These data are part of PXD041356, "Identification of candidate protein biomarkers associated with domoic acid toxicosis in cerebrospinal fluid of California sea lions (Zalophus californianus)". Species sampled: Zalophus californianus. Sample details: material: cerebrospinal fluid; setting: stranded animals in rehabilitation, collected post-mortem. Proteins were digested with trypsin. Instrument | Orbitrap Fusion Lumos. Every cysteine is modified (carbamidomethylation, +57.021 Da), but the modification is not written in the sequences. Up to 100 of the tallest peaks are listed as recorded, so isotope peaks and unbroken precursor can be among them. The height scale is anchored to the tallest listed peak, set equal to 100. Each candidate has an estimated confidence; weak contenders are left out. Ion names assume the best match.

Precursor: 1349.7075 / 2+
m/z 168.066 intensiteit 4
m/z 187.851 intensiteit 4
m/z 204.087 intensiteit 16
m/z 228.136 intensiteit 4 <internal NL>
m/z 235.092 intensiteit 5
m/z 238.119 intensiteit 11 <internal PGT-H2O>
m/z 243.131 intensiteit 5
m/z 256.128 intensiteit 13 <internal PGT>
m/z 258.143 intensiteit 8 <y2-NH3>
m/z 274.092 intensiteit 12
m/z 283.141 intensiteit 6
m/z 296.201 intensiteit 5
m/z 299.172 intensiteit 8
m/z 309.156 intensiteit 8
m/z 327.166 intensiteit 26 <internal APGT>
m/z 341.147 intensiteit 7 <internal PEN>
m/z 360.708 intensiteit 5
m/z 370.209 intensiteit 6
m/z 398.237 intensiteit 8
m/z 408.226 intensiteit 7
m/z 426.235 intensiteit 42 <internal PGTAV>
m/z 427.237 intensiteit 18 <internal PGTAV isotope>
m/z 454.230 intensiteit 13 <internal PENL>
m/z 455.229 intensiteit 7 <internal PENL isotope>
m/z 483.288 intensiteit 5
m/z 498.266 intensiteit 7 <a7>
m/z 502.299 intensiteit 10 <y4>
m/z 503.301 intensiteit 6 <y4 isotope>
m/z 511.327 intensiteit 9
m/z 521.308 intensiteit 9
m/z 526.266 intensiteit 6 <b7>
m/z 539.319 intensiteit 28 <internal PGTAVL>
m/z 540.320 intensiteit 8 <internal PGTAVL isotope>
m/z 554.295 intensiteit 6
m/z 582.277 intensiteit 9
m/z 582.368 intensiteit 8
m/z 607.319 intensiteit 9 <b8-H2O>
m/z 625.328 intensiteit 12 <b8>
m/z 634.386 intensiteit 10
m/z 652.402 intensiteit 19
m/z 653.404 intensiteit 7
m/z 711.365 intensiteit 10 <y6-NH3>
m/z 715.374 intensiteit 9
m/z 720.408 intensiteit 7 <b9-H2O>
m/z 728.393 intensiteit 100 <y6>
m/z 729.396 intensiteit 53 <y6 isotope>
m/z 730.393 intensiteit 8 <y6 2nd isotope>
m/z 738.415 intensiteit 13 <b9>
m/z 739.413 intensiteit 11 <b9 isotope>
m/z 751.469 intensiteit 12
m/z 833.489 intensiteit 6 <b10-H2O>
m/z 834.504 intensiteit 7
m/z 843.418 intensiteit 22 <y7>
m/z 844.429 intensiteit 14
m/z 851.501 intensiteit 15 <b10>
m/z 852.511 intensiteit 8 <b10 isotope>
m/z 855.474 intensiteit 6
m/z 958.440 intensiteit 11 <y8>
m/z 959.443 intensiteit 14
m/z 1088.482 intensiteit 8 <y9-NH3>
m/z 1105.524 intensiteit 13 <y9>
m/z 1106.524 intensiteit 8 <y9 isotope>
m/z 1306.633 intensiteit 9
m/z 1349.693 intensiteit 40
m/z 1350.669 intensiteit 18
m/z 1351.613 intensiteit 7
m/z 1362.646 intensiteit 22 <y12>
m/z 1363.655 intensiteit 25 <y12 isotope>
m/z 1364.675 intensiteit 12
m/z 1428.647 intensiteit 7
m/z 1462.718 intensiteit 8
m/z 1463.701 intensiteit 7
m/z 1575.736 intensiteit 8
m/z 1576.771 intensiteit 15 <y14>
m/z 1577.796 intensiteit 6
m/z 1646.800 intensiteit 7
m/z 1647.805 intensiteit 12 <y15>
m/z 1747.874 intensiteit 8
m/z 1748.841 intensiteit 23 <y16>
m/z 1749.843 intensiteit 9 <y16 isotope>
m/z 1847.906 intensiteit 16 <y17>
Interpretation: GAAPGTAVLLVTAN[Deamidated]VGSLFDDPENLQK
Probability: 35%